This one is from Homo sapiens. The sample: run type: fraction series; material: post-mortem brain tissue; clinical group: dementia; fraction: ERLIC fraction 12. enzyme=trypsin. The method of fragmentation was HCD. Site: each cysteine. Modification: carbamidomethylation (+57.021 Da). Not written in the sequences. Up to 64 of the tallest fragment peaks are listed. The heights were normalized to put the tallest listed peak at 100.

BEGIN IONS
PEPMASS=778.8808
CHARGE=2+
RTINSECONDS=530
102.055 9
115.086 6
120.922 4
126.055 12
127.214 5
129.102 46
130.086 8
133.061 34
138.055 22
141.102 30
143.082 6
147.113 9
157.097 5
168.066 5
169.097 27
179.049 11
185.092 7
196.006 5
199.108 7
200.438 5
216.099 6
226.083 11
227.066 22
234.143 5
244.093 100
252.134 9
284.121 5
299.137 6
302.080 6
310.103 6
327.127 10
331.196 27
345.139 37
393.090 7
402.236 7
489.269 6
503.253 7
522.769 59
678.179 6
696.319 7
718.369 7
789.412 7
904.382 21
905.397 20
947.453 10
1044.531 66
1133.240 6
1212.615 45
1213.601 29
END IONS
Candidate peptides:
1. N[Deamidated]QTPAPSAAQTSAPSK (confidence 65%)
2. NQ[Deamidated]TPAPSAAQTSAPSK (confidence 30%)
Localization is not certain.
Organism: Homo sapiens
Precursor neutral mass: 1555.747 Da
Identified fragments (best match): 115.086 is int(AA-28); 129.102 is y1-18; 130.086 is y1-17; 141.102 is int(PA-28); 143.082 is int(AA); 147.113 is y1; 157.097 is int(PS-28); 169.097 is int(PA); 185.092 is int(PS); 199.108 is int(TP); 216.099 is a2; 226.083 is b2-18; 227.066 is b2-17; 234.143 is y2; 244.093 is b2; 327.127 is b3-18; 331.196 is y3; 345.139 is b3; 402.236 is y4; 489.269 is y5; 522.769 is y11^2; 718.369 is y7; 789.412 is y8; 1044.531 is y11; 1212.615 is y13